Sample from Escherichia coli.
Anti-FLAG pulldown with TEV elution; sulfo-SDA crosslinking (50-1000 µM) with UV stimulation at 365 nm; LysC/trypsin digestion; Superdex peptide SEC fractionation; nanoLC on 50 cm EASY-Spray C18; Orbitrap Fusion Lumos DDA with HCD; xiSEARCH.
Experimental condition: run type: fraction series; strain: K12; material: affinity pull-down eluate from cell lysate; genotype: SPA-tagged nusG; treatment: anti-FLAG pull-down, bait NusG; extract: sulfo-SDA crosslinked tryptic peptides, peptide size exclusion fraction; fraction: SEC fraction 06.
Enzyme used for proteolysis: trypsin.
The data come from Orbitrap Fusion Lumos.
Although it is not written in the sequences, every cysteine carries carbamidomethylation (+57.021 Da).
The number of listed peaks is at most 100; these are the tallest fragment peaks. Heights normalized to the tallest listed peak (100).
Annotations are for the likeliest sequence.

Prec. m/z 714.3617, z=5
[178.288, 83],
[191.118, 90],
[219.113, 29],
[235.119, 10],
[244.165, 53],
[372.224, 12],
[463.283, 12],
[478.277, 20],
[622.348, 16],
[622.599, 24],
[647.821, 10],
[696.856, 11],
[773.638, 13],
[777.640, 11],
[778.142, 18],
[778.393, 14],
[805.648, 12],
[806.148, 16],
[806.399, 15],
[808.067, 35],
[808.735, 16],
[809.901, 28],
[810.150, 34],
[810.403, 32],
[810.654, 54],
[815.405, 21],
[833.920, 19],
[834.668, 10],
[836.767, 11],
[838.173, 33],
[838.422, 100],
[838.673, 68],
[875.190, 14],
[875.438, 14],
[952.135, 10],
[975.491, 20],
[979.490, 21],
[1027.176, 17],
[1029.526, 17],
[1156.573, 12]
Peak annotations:
y3^2: 191.118
y2: 244.165
b2: 219.113
y7: 815.405
y4: 478.277
y11: 1156.573
y13^2: 696.856
Best match: AFLEGRLTQEQLDNFRQEVHGNGLSSYPHPK
Certainty: 60%
Runners-up: other (prob. 40%)
Measured neutral mass: 3566.772 Da